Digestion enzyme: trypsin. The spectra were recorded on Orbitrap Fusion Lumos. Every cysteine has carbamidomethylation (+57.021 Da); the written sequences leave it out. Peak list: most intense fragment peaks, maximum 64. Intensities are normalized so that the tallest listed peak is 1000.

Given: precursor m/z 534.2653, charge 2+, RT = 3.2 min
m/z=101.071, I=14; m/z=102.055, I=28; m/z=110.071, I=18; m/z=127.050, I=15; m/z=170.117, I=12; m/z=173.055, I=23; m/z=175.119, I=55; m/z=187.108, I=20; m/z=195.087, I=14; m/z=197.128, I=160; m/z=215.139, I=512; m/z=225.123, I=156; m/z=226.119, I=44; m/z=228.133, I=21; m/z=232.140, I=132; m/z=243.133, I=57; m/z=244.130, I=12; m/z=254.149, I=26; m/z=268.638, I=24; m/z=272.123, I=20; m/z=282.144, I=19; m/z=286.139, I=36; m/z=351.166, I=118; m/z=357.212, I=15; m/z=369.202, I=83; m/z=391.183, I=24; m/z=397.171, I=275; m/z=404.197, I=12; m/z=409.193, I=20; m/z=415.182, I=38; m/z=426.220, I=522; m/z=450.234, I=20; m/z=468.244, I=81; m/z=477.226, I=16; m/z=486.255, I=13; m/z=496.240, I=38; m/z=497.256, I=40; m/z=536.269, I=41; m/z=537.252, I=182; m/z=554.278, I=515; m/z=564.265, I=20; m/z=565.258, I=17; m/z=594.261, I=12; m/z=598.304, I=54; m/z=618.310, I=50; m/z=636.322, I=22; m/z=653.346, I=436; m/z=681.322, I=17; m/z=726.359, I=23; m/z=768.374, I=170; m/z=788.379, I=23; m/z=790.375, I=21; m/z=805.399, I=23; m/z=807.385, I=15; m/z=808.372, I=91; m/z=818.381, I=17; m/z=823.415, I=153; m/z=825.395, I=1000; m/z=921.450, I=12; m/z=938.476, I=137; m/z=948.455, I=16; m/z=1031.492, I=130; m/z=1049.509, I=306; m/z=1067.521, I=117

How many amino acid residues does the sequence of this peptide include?
Number of residues: 10.

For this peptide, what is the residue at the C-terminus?
R, that is, arginine.

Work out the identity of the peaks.
175.119 -> y1 +R, 232.140 -> y2 +G, 369.202 -> y3 +H, 426.220 -> y4 +G, 554.278 -> y5 +Q, 653.346 -> y6 +V, 768.374 -> y7 +D, 825.395 -> y8 +G, 938.476 -> y9 +L, 243.133 -> b2 +EL, 415.182 -> b4 +GD, 409.193 -> y4-NH3, 537.252 -> y5-NH3, 636.322 -> y6-NH3, 807.385 -> y8-H2O, 808.372 -> y8-NH3, 404.197 -> y8-H2O 2+, 921.450 -> y9-NH3, 225.123 -> b2-H2O, 282.144 -> b3-H2O, 397.171 -> b4-H2O, 496.240 -> b5-H2O, 681.322 -> b7-H2O, 818.381 -> b8-H2O, 102.055 -> a1, 215.139 -> a2, 1067.521 -> precursor, 173.055 -> GD internal, 195.087 -> GH internal, 228.133 -> VQ internal, 272.123 -> GDV internal, 286.139 -> LGD internal, 101.071 -> immonium Q, 110.071 -> immonium H

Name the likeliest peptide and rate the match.
ELGDVQGHGR (99%)

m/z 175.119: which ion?
m/z 175.119 represents y1, namely the last residue (R), charge 1+.

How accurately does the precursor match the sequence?
The m/z calculates to 534.2651, so the error is +0.4 ppm.

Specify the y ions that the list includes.
y1, y2, y3, y4, y5, y6, y7, y8 and y9.

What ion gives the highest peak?
mz=825.395; ion=y8; description=the last 8 residues (GDVQGHGR), charge 1+